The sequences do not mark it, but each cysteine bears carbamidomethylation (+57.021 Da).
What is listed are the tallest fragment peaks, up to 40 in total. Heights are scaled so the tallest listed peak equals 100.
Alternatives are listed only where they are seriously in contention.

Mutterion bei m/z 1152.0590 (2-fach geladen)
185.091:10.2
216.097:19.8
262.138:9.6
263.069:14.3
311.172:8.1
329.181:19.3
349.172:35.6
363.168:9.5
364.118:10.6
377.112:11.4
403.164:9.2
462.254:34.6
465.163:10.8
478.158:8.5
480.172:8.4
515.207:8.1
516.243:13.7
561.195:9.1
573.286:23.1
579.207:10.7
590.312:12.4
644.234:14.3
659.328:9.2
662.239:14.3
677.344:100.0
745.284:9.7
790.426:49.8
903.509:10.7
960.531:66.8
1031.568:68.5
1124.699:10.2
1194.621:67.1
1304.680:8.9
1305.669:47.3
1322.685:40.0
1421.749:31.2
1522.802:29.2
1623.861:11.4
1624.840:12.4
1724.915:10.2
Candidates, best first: {"TTM[Oxidation]DNTTTVQYAGLISQLSDK": 0.99}
Formula: C96H159N25O38S | Calculated monoisotopic mass: 2302.0999 Da | Share of listed intensity explained: 90% | Bonds covered: 16 of 20 | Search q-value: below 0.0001
Fragment annotation:
- b2-H2O, 185.091
- int. NT, 216.097
- y2, 262.138
- int. M[Oxidation]D, 263.069
- int. TVQ-H2O, 311.172
- int. TVQ, 329.181
- y3, 349.172
- int. TM[Oxidation]D, 364.118
- int. M[Oxidation]DN, 377.112
- y4, 462.254
- b4, 465.163
- int. TM[Oxidation]DN, 478.158
- b5-CH4SO, 515.207
- b5-H2O, 561.195
- y5-NH3, 573.286
- b5, 579.207
- y5, 590.312
- y6-H2O, 659.328
- b6-H2O, 662.239
- y6, 677.344
- y7, 790.426
- y8, 903.509
- y9, 960.531
- y10, 1031.568
- y11, 1194.621
- y12-H2O, 1304.680
- y12-NH3, 1305.669
- y12, 1322.685
- y13, 1421.749
- y14, 1522.802
- y15, 1623.861
- y16, 1724.915

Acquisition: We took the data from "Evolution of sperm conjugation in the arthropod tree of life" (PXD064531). Sample conditions: organism: Cuerna striata; material: spermatostyles (pooled from several males); extract: SDS-PAGE gel slice, in-gel tryptic digest; fraction: gel slice 4. enzyme=trypsin. The mass spectrometer was Orbitrap Fusion Lumos.